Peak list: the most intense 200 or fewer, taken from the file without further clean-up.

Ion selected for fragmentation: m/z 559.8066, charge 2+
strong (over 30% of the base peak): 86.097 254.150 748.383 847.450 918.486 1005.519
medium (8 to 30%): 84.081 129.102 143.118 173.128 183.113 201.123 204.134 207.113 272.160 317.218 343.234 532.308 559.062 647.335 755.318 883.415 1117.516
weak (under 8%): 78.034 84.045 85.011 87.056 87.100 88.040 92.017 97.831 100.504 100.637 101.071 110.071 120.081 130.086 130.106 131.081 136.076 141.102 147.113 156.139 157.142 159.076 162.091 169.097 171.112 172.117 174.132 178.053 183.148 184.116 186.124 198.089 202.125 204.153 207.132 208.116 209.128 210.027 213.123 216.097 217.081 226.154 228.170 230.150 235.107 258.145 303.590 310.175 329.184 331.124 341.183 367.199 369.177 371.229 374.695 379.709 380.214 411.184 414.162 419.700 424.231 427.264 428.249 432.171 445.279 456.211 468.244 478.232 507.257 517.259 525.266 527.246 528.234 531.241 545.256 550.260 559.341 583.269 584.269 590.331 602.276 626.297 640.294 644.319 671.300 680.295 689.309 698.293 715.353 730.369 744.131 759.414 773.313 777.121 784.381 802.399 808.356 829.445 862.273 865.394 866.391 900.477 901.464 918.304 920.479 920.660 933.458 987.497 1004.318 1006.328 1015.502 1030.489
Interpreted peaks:
imm. Q-NH3: 84.045
imm. K-NH3: 84.081
imm. L/I: 86.097
imm. L/I isotope: 87.100
imm. D: 88.040
imm. Q: 101.071
y1-H2O: 129.102
y1-NH3: 130.086
y1-H2O isotope: 130.106
int SA-CO: 131.081
int AV-CO: 143.118
y1: 147.113
int SA: 159.076
int AV: 171.112
int AV isotope: 172.117
a2: 173.128
a2 isotope: 174.132
b2-H2O: 183.113
b2-H2O isotope: 184.116
y2-H2O: 186.124
int SQ-H2O: 198.089
b2: 201.123
b2 isotope: 202.125
y2: 204.134
int SQ: 216.097
int TD: 217.081
b3-H2O: 254.150
y5-NH3^2: 258.145
b3: 272.160
y3: 317.218
int SQL: 329.184
int DSQ: 331.124
a4: 343.234
b4: 371.229
y7^2: 374.695
y8^2: 424.231
y4-H2O: 427.264
y4-NH3: 428.249
int TDSQ: 432.171
y4: 445.279
y5: 532.308
y6: 647.335
y7-H2O: 730.369
y7: 748.383
b8-H2O: 784.381
b8: 802.399
y8-H2O: 829.445
y8: 847.450
y9-H2O: 900.477
y9-NH3: 901.464
y9: 918.486
y10: 1005.519
Peptide candidates:
#1 ISAVTDSQLGK (99%)
Mods: none
Mass error: +0.7 ppm
Bond coverage: 10 of 10
Observed mass: 1117.599 Da
Order not shown by the fragments: none

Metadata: The sample comes from Flavobacterium johnsoniae. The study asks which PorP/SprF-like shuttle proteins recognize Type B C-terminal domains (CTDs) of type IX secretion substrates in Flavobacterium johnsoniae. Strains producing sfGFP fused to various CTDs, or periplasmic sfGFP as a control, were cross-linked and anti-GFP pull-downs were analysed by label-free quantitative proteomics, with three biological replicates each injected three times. Proteins were subjected to digestion with trypsin. Note that the instrument was Q Exactive Plus. Peaks come from MaxQuant's processed lists, in which most multiply charged fragments are given as 1+.